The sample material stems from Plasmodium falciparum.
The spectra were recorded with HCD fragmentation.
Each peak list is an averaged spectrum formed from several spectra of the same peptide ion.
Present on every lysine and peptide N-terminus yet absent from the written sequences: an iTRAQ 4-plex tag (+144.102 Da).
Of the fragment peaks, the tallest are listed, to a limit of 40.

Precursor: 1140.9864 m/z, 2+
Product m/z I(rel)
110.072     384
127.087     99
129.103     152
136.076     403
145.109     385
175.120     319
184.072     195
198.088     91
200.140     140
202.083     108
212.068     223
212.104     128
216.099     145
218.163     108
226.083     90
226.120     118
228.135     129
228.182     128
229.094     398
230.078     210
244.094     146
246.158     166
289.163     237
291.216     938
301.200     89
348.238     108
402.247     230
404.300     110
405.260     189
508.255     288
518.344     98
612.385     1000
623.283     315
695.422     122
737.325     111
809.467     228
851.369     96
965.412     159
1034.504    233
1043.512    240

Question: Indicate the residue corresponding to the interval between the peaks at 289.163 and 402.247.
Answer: The residue matching the gap of 113.084 is leucine or isoleucine (L/I), residue mass 113.084.

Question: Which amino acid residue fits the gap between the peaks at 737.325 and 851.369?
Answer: That is a gap of 114.044, so it matches asparagine (N) (residue mass 114.043).

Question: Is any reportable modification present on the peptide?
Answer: Yes, it carries phosphorylation on T9 and phosphorylation on T12.

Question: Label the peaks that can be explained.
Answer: [(145.109, "intact tag"), (175.120, "y1"), (218.163, "a1"), (246.158, "b1"), (289.163, "y2"), (402.247, "y3"), (508.255, "b3"), (612.385, "y5"), (623.283, "b4"), (695.422, "y6-H3PO4"), (737.325, "b5"), (809.467, "y7-H3PO4"), (851.369, "b6"), (965.412, "b7")]

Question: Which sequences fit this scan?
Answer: TFDDNNNLT(+79.97)DNT(+79.97)PLINR
Confidence in the match: 0.99

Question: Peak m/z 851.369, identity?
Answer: At m/z 851.369 the ion is b6, which denotes the first 6 residues (TFDDNN), charge 1+.

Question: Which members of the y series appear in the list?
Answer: y1, y2, y3 and y5.